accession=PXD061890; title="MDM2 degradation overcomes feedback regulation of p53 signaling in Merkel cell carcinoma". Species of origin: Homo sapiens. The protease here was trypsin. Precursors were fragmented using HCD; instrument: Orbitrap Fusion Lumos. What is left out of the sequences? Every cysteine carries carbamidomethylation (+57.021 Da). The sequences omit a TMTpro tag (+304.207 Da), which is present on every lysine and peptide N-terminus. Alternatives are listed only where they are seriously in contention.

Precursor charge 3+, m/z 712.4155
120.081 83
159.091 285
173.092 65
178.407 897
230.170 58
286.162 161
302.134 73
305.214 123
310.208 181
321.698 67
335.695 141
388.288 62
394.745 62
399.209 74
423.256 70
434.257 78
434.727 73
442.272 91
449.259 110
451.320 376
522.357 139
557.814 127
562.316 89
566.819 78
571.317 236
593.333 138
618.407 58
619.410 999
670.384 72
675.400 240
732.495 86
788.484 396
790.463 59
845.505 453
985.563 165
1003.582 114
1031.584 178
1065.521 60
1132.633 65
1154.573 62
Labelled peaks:
451.320	y_1 +K
522.357	y_2 +A
619.410	y_3 +P
310.208	y_3^2
732.495	y_4 +L
434.257	b_1 +E
562.316	b_2 +Q
675.400	b_3 +L
788.484	b_4 +L
845.505	b_5 +G
1031.584	b_6 +W
1132.633	b_7 +T
173.092	int(TA)
302.134	int(TAE)
159.091	immonium W
305.214	tag ion
Putative peptide: EQLLGWTAEALPAK
How sure: high
Mods: only the fixed ones
Molecular formula: C86[13C]14H161N19[15N]4O27
Calculated monoisotopic mass: 2134.2283 Da
Mass error: -1.7 ppm
Bond coverage: 11 of 13
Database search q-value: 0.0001
Protein: Zinc finger protein 589 (ZNF589, Q86UQ0)
Residues: 6-19
Species: Homo sapiens
Measured neutral mass: 2134.225 Da
Order not shown by the fragments: A8-A10